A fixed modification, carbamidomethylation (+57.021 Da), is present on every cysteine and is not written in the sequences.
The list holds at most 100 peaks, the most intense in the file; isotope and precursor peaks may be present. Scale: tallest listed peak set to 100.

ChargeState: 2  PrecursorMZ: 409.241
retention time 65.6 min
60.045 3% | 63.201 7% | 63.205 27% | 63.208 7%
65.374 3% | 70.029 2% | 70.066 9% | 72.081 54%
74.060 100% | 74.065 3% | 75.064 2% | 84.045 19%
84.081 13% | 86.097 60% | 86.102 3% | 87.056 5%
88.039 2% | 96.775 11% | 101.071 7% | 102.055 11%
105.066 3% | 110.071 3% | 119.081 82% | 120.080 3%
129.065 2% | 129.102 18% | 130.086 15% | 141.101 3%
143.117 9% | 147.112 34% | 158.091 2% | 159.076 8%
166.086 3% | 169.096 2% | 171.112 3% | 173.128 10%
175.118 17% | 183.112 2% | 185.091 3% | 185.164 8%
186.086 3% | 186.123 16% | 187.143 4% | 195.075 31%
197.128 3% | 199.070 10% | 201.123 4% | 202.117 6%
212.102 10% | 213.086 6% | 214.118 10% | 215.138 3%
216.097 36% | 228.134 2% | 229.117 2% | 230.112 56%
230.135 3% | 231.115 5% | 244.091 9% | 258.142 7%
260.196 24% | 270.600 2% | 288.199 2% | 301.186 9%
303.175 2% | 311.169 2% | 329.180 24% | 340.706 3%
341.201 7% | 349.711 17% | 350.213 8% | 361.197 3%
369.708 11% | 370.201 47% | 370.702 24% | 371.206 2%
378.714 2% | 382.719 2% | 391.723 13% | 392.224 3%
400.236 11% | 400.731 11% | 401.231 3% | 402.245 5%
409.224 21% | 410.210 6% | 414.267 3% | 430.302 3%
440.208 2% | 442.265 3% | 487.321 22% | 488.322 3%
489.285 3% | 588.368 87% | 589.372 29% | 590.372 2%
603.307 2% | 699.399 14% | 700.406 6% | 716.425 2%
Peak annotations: 74.06 [a1+] | 588.37 [y6+] | 86.10 [Imm-L/I] | 230.11 [b2+] | 216.10 [int(TGG)] | 147.11 [y1+] | 589.37 [y6+ isotope] | 260.20 [y2+] | 329.18 [int(TGGL)] | 487.32 [y5+] | 84.05 [Imm-Q-NH3] | 129.10 [y1-H2O+] | 349.71 [y7-H2O++] | 130.09 [y1-NH3+] | 699.40 [y7-NH3+] | 84.08 [Imm-K-NH3] | 400.24 [p-H2O++] | 400.73 [p-NH3++] | 212.10 [b2-H2O+] | 143.12 [int(GL-CO)] | 159.08 [int(TG)] | 350.21 [y7-H2O++ isotope] | 101.07 [Imm-Q] | 700.41 [y7-NH3+ isotope] | 202.12 [a2+] | 213.09 [b2-NH3+] | 231.12 [b2+ isotope] | 488.32 [y5+ isotope] | 171.11 [int(GL)] | 401.23 [p-NH3++ isotope] | 430.30 [y4+] | 716.43 [y7+] | 590.37 [y6+ 2nd isotope] | 75.06 [a1+ isotope] | 228.13 [int(GGL)]
Sequences that fit:
1) TQTGGLLK | moderate
2) TQTGGILK | very low
Observed mass: 816.467 Da

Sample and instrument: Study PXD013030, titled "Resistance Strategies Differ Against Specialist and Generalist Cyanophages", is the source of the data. Sample details: organism: Synechococcus; treatment: cyanophage infection. Digestion protease: trypsin. Acquisition: HCD on Q Exactive.